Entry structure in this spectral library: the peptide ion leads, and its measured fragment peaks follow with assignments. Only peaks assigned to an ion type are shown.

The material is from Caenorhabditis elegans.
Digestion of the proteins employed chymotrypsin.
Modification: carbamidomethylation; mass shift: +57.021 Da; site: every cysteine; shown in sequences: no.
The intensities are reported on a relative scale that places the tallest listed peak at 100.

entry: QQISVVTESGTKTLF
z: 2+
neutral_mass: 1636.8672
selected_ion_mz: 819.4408
mz_values: [166.086,183.113,187.108,187.144,201.123,215.139,230.150,239.114,257.125,352.198,370.208,374.203,439.230,457.241,508.313,538.298,609.362,637.367,666.382,753.413,867.455,954.485,972.496,983.502,1011.508,1082.569,1112.554,1181.635,1268.667,1341.701,1381.751]
intensity_values: [13.4,15.6,12.6,26.5,27.7,19.3,30.3,96.0,100.0,46.1,31.8,13.8,44.6,17.2,34.1,33.4,12.6,37.3,13.6,31.6,23.3,22.3,17.7,51.4,14.7,44.8,15.6,16.2,40.7,21.9,21.1]
ion: ["y1","internal IS-H2O","internal SV","internal TL-CO","internal IS","internal TL","internal TK","b2-H2O","b2","b3-H2O","b3","internal SGTK","b4-H2O","b4","y4","b5-H2O","y5","b6-H2O","y6","y7","b8-H2O","b9-H2O","b9","y9","b10-H2O","y10","b11-H2O","y11","y12","b13-H2O","y13"]
Match confidence: 0.99

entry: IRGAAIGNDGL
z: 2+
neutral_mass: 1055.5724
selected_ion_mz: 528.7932
mz_values: [132.102,171.113,172.072,189.124,230.077,253.166,270.193,286.140,287.099,344.121,370.257,381.225,398.252,400.184,441.294,452.262,457.205,469.289,554.378,582.373,611.399,639.394,725.443,753.437,850.455,851.439,868.465,897.490,907.475,908.460,925.485]
intensity_values: [27.3,5.2,14.2,31.7,10.5,12.3,8.6,8.7,19.4,4.3,7.6,4.0,12.1,8.1,27.3,9.0,6.1,92.5,85.9,100.0,8.5,47.5,13.8,41.3,6.2,7.8,63.4,6.4,4.4,11.5,34.4]
ion: ["y1","y2-H2O","internal GN","y2","internal ND","b2-NH3","b2","y3-H2O","internal GND","internal GNDG","a4","b4-NH3","b4","y4-H2O","a5","b5-NH3","y5-H2O","b5","a6","b6","a7","b7","a8","b8","b9-H2O","b9-NH3","b9","a10","b10-H2O","b10-NH3","b10"]
Match confidence: 0.99